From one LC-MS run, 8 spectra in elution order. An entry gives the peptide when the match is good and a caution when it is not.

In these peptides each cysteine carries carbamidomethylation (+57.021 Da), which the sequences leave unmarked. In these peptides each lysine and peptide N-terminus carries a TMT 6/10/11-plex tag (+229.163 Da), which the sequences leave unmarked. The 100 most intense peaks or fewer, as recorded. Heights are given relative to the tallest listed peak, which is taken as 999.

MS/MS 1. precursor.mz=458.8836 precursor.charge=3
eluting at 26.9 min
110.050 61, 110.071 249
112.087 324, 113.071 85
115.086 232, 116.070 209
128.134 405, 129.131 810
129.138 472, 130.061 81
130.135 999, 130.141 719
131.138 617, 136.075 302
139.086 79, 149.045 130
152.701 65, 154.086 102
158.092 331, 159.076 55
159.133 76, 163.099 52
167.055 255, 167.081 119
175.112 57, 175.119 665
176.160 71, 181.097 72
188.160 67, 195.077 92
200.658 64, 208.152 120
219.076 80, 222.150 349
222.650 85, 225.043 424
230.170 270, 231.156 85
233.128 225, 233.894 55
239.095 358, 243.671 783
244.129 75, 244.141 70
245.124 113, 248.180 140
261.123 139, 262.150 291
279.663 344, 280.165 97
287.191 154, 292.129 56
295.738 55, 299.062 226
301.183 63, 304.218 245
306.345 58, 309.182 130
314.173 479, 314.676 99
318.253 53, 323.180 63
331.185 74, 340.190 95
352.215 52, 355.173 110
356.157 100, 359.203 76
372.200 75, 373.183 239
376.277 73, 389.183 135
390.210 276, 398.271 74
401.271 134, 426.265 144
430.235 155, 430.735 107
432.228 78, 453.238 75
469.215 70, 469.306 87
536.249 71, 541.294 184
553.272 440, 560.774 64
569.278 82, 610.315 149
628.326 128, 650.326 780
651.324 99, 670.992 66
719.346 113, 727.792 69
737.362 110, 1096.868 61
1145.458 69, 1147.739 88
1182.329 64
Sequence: GRDS[+79.9663]PYQSR
Certainty: 0.99
Peak assignments:
immonium R-NH3 112.087
reporter ion 128.134
reporter ion 129.131
reporter ion 129.138
reporter ion 130.135
reporter ion 130.141
reporter ion 131.138
immonium Y 136.075
y1-NH3 158.092
y1 175.119
b2^2 222.150
b2^2+i 222.650
tag ion 230.170
y2-H2O 244.141
y2-NH3 245.124
y2 262.150
b3^2 279.663
b3^2+i 280.165
b1 287.191
b4-H3PO4^2 314.173
b4-H3PO4^2+i 314.676
y3-H2O 372.200
y3-NH3 373.183
int PYQ 389.183
y3 390.210
b2-NH3 426.265
y4-NH3 536.249
b3-NH3 541.294
y4 553.272
y5 650.326
y5+i 651.324
y6-H3PO4 719.346

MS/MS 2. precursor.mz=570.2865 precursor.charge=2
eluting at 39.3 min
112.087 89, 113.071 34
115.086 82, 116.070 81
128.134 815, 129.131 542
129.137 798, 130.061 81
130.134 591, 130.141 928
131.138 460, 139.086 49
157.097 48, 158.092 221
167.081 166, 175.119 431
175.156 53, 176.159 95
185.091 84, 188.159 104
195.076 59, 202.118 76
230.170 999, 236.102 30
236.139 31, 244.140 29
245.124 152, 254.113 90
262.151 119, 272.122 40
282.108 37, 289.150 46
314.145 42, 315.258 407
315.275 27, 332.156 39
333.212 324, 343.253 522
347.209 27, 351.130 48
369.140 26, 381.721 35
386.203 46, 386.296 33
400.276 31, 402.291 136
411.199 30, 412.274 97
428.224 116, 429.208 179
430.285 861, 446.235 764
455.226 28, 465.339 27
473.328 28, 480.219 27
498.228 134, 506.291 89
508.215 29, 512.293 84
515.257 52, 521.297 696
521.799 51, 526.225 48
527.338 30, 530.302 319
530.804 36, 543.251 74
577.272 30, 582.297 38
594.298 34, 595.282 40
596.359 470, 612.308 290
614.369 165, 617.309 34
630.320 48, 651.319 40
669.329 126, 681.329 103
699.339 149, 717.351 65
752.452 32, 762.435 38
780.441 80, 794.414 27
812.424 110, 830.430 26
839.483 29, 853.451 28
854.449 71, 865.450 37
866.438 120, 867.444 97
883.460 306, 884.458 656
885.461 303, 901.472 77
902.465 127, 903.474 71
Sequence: LSPS[+79.9663]PSSR
Certainty: 0.99
Peak assignments:
immonium R-NH3 112.087
reporter ion 128.134
reporter ion 129.131
reporter ion 129.137
reporter ion 130.134
reporter ion 130.141
reporter ion 131.138
int SP-CO 157.097
y1-NH3 158.092
int SP-H2O 167.081
y1 175.119
int SP 185.091
tag ion 230.170
y2-H2O 244.140
y2-NH3 245.124
int PSS-H2O 254.113
y2 262.151
int PSS 272.122
a1 315.258
y3-NH3 332.156
b1 343.253
a2 402.291
b2-H2O 412.274
y4-H2O 428.224
y4-NH3 429.208
b2 430.285
y4 446.235
y5-H3PO4 515.257
prec-H3PO4^2 521.297
prec-H3PO4^2+i 521.799
b3 527.338
b4-H3PO4 596.359
y6-H3PO4 612.308
y7-H3PO4 699.339
b6-H3PO4 780.441

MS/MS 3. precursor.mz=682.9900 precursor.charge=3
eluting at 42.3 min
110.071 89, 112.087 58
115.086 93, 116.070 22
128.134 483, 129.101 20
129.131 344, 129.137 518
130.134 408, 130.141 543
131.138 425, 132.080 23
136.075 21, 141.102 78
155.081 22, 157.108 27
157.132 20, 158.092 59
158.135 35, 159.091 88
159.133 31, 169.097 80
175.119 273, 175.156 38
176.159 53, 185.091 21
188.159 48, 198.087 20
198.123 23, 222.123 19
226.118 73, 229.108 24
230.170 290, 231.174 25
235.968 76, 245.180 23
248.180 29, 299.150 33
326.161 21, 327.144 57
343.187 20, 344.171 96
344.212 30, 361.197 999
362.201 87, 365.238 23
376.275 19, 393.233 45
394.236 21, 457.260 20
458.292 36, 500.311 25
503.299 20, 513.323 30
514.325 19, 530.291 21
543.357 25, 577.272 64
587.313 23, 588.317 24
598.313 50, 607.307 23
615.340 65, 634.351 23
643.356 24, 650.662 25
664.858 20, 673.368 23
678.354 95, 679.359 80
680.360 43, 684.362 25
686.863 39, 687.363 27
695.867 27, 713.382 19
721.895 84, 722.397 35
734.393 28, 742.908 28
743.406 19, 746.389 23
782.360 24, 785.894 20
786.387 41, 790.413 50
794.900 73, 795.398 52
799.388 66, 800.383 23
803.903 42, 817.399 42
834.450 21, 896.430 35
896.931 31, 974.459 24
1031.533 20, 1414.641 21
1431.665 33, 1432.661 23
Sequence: NRDS[+79.9663]DKTDTDWR
Certainty: 0.90
Other candidates: NRDSDKT[+79.9663]DTDWR (confidence 0.10)
Peak assignments for the first candidate:
immonium R-NH3 112.087
reporter ion 128.134
reporter ion 129.131
reporter ion 129.137
reporter ion 130.134
reporter ion 130.141
reporter ion 131.138
y1-H2O 157.108
y1-NH3 158.092
immonium W 159.091
y1 175.119
tag ion 230.170
tag ion+i 231.174
y2-H2O 343.187
y2-NH3 344.171
b1 344.212
y2 361.197
y2+i 362.201
b2 500.311
y4 577.272
b3-NH3 598.313
b3 615.340
b8-H3PO4^2 686.863
b8-H3PO4^2+i 687.363
b10-H3PO4^2 794.900
b10-H3PO4^2+i 795.398
b5-H3PO4 799.388

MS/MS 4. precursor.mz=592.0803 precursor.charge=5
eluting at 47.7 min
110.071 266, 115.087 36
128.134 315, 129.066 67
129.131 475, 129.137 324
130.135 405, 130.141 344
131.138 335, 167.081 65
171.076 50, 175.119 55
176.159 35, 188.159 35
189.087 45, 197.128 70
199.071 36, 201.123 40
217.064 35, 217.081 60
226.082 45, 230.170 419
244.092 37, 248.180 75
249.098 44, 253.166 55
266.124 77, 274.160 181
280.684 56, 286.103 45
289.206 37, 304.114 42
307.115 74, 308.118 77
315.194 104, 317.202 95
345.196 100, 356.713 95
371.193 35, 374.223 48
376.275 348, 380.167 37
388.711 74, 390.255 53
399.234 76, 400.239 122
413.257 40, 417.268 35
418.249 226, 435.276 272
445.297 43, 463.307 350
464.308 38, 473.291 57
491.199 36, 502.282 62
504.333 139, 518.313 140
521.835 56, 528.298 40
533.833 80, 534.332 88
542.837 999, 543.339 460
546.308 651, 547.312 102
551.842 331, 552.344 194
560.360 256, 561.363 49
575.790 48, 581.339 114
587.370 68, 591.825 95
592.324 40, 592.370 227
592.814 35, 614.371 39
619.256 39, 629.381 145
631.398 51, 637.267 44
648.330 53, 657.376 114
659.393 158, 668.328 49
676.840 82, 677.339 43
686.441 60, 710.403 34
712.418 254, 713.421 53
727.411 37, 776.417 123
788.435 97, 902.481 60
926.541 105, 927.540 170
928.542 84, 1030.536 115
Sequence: STQIENQHQGAQDTSDLM[+15.9949]S[+79.9663]PSK
Certainty: 0.99
Peak assignments:
immonium H 110.071
reporter ion 128.134
reporter ion 129.131
reporter ion 129.137
reporter ion 130.135
reporter ion 130.141
reporter ion 131.138
tag ion 230.170
y3^2 280.684
int DTS-H2O 286.103
a1 289.206
int DTS 304.114
y4-H3PO4^2 315.194
b1 317.202
int QIE 371.193
y1 376.275
int NQH 380.167
y5-H3PO4^2 388.711
a2 390.255
b2-H2O 400.239
b2 418.249
y2-H2O 445.297
y2 463.307
y2+i 464.308
a3 518.313
b3-H2O 528.298
b3 546.308
b3+i 547.312
y3 560.360
y3+i 561.363
b8-NH3^2 575.790
y4-H3PO4 629.381
a4 631.398
b9^2 648.330
b4 659.393
b10-NH3^2 668.328
b10^2 676.840
b10^2+i 677.339
y5-H3PO4 776.417
b5 788.435
b6 902.481
b7 1030.536

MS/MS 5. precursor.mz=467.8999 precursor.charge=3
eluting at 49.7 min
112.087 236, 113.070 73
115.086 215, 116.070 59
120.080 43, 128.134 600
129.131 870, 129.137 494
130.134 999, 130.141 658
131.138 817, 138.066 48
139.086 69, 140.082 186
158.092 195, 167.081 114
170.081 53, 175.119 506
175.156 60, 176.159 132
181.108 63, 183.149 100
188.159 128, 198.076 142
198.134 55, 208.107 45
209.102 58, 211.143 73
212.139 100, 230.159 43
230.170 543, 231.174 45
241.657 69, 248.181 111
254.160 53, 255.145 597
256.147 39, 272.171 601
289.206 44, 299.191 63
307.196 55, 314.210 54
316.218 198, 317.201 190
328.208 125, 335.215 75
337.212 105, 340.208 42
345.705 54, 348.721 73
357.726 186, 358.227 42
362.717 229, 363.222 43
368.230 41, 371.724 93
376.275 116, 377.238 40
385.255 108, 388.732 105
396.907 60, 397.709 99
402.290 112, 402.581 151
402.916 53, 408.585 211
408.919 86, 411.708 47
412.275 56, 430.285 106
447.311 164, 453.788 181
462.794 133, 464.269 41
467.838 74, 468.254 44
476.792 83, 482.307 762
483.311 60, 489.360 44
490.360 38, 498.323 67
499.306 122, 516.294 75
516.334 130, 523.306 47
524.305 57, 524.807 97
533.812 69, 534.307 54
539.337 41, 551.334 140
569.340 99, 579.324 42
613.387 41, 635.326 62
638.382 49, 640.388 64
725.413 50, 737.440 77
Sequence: SLS[+79.9663]RS[+79.9663]PLPR
Certainty: 0.98
Peak assignments:
immonium R-NH3 112.087
reporter ion 128.134
reporter ion 129.131
reporter ion 129.137
reporter ion 130.134
reporter ion 130.141
reporter ion 131.138
y1-NH3 158.092
y1 175.119
tag ion 230.170
tag ion+i 231.174
y4^2 241.657
y2-H2O 254.160
y2-NH3 255.145
y2-NH3+i 256.147
y2 272.171
a1 289.206
b1 317.201
b4-H3PO4^2 328.208
y3-NH3 368.230
y3 385.255
a2 402.290
b5-H3PO4^2 411.708
b2-H2O 412.275
b2 430.285
y4 482.307
y4+i 483.311
b3-H3PO4 499.306
y5-H3PO4 551.334

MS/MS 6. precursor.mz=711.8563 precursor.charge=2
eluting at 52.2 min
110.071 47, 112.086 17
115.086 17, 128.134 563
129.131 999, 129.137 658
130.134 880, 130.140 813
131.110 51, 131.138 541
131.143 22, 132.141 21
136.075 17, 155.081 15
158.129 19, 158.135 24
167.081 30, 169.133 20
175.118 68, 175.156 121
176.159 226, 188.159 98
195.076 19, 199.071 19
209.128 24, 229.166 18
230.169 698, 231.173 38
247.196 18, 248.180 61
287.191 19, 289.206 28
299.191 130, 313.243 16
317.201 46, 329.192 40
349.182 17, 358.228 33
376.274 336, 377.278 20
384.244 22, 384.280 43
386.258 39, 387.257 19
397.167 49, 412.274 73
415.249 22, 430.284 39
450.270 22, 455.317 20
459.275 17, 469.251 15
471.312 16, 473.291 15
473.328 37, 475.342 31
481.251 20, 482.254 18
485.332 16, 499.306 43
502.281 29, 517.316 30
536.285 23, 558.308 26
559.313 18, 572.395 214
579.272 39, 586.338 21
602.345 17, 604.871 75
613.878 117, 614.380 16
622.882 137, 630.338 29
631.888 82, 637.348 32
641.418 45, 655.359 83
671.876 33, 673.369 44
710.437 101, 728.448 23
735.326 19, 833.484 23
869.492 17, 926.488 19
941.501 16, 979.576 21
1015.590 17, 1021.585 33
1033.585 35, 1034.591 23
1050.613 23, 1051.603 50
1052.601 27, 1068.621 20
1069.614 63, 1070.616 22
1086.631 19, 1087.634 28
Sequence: SLS[+79.9663]SS[+79.9663]PVK
Certainty: 0.40
Other candidates: S[+79.9663]LSSS[+79.9663]PVK (confidence 0.35); SLSS[+79.9663]S[+79.9663]PVK (confidence 0.20)
Peak assignments for the first candidate:
reporter ion 128.134
reporter ion 129.131
reporter ion 129.137
reporter ion 130.134
reporter ion 130.140
reporter ion 131.138
reporter ion 131.143
reporter ion+i 132.141
tag ion 230.169
tag ion+i 231.173
a1 289.206
b1 317.201
y1 376.274
y1+i 377.278
b2-H2O 412.274
b2 430.284
y2 475.342
b3-H3PO4 499.306
y3 572.395
b3-H2O 579.272
b4-H3PO4 586.338
y4-H3PO4 641.418
y5-H3PO4 728.448

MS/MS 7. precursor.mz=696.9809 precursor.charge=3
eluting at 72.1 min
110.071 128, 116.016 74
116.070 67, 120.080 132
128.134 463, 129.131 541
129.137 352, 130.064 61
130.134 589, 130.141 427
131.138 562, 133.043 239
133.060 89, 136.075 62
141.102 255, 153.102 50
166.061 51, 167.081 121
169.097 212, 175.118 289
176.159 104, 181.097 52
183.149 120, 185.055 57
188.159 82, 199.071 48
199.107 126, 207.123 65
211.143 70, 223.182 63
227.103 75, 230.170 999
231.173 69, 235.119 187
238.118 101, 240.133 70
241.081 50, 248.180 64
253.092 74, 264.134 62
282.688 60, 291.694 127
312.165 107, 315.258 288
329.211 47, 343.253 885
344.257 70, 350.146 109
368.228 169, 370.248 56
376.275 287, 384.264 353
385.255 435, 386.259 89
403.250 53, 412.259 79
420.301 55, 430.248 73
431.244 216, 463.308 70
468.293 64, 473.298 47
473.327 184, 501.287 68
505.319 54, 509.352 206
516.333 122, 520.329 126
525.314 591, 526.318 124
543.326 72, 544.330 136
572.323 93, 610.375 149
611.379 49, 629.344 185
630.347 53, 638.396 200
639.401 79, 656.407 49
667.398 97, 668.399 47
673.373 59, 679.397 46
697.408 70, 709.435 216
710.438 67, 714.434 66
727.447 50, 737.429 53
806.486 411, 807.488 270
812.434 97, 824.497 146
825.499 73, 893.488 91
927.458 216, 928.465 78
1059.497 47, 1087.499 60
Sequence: LPSTS[+79.9663]DDCPAIGT[+79.9663]PLR
Certainty: 0.40
Other candidates: LPS[+79.9663]TSDDCPAIGT[+79.9663]PLR (confidence 0.30); LPST[+79.9663]SDDCPAIGT[+79.9663]PLR (confidence 0.25)
Peak assignments for the first candidate:
reporter ion 128.134
reporter ion 129.131
reporter ion 129.137
reporter ion 130.134
reporter ion 130.141
reporter ion 131.138
immonium C(cam) 133.043
y1 175.118
tag ion 230.170
tag ion+i 231.173
a1 315.258
b1 343.253
b1+i 344.257
y3-NH3 368.228
y3 385.255
y3+i 386.259
y4-H3PO4 468.293
y5-H3PO4 525.314
y5-H3PO4+i 526.318
b4-H2O 610.375
b4-H2O+i 611.379
y6-H3PO4 638.396
y6-H3PO4+i 639.401
y7-H3PO4 709.435
y7-H3PO4+i 710.438
y8-H3PO4 806.486
y8-H3PO4+i 807.488
b6-H3PO4 812.434
b7-H3PO4 927.458
b7-H3PO4+i 928.465
b8-H3PO4 1087.499

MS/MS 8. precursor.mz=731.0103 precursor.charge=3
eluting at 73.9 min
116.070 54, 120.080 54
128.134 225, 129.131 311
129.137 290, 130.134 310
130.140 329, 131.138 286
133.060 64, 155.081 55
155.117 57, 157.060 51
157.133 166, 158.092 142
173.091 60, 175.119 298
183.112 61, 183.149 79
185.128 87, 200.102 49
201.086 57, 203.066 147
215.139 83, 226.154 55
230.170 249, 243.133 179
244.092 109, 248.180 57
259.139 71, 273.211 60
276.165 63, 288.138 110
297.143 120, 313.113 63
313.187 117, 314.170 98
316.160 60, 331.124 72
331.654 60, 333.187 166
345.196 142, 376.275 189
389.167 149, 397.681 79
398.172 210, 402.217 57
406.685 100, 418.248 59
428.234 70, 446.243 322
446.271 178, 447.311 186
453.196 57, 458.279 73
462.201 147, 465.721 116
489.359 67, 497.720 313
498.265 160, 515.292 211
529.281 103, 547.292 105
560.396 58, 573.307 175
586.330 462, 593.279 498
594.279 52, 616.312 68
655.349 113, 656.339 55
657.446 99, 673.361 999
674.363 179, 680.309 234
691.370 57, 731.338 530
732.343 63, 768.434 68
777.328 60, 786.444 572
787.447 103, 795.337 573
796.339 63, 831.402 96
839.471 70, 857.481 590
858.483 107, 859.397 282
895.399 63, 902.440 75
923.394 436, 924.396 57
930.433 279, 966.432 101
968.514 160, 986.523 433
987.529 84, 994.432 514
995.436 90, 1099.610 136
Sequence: DTM[+15.9949]SDQALEALSAS[+79.9663]LGTR
Certainty: 0.99
Peak assignments:
reporter ion 128.134
reporter ion 129.131
reporter ion 129.137
reporter ion 130.134
reporter ion 130.140
reporter ion 131.138
int AL-CO 157.133
y1-NH3 158.092
int EA-CO 173.091
y1 175.119
int AL 185.128
int QA 200.102
int EA 201.086
int SD 203.066
int LE-CO 215.139
tag ion 230.170
int LE 243.133
int DQ 244.092
y2-NH3 259.139
y2 276.165
int SDQ-H2O 313.113
int QAL 313.187
int ALE 314.170
y3-NH3 316.160
int SDQ 331.124
y3 333.187
b1 345.196
a2 418.248
b2-H2O 428.234
b2 446.243
y4 446.271
y5-H3PO4 515.292
b3-CH4SO 529.281
y6-H3PO4 586.330
b3 593.279
b3+i 594.279
b4-CH4SO 616.312
y7-H3PO4 673.361
y7-H3PO4+i 674.363
b4 680.309
b5-CH4SO 731.338
b5-CH4SO+i 732.343
b5-H2O 777.328
y8-H3PO4 786.444
y8-H3PO4+i 787.447
b5 795.337
b5+i 796.339
y9-H3PO4 857.481
y9-H3PO4+i 858.483
b6-CH4SO 859.397
a6 895.399
b6 923.394
b6+i 924.396
b7-CH4SO 930.433
a7 966.432
y10-H3PO4 986.523
y10-H3PO4+i 987.529
b7 994.432
b7+i 995.436
y11-H3PO4 1099.610

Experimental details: Sampled organism(s): Homo sapiens. Conditions of this sample: strain: KKU-100; material: biliary tract cancer cells; extract: IMAC phosphopeptide enrichment. The digestion used trypsin. The spectra were recorded on Q Exactive.